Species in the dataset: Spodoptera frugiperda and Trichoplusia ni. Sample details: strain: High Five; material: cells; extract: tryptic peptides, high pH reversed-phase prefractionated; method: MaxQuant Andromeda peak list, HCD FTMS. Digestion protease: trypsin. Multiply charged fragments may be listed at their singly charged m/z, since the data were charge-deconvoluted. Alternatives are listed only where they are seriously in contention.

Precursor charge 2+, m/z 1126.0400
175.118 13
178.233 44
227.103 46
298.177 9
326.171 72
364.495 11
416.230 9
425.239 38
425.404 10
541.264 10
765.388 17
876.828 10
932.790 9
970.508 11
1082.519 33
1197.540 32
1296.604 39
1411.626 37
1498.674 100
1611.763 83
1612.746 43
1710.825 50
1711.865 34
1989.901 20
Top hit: SQPEVVLSDVDTTDFLNSER, 0.90
Calculated mass: 2250.0652 Da; Error: +0.1 ppm; Bond coverage: 9 of 19
What each peak is: [(175.118, "y1"), (227.103, "internal PE"), (326.171, "internal PEV"), (425.239, "internal PEVV"), (541.264, "b5"), (765.388, "y6"), (1082.519, "y9"), (1197.540, "y10"), (1296.604, "y11"), (1411.626, "y12"), (1498.674, "y13"), (1611.763, "y14"), (1710.825, "y15")]